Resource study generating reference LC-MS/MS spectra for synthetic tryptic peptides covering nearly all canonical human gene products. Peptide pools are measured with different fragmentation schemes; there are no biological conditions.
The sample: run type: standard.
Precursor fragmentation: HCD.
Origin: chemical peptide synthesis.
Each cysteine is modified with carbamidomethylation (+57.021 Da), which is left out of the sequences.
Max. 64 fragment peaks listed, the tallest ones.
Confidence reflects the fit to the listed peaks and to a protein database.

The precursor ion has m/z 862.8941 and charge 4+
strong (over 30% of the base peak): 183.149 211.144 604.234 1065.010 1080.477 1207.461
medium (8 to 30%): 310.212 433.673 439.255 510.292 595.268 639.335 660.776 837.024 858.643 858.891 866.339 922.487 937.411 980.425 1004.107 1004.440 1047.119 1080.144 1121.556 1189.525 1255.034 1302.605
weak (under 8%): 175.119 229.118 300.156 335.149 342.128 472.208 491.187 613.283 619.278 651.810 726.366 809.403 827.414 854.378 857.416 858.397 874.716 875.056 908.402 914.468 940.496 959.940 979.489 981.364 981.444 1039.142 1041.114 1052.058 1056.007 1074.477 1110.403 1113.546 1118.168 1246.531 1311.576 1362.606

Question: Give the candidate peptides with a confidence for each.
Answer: PLVEAESTLPQNRYTQEGDIPEDSCFHCR (99%)

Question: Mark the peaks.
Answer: 175.119 = y1; 335.149 = y2; 472.208 = y3; 619.278 = y4; 866.339 = y6; 433.673 = y6 2+; 981.364 = y7; 491.187 = y7 2+; 1110.403 = y8; 1207.461 = y9; 604.234 = y9 2+; 660.776 = y10 2+; 1255.034 = y20 2+; 837.024 = y20 3+; 1311.576 = y21 2+; 874.716 = y21 3+; 908.402 = y22 3+; 937.411 = y23 3+; 980.425 = y24 3+; 1004.107 = y25 3+; 1047.119 = y26 3+; 1080.144 = y27 3+; 211.144 = b2; 310.212 = b3; 439.255 = b4; 510.292 = b5; 639.335 = b6; 726.366 = b7; 827.414 = b8; 940.496 = b9; 914.468 = b16 2+; 1065.010 = b19 2+; 1121.556 = b20 2+; 1246.531 = y20-NH3 2+; 809.403 = b8-H2O; 922.487 = b9-H2O; 1056.007 = b19-H2O 2+; 183.149 = a2; 858.397 = parent-H2O 4+; 858.643 = parent-NH3 4+; 229.118 = int VE; 300.156 = int VEA; 342.128 = int PED; 858.891 = parent-NH3 4+ M+1; 875.056 = y21 3+ M+1; 1004.440 = y25 3+ M+1; 1080.477 = y27 3+ M+1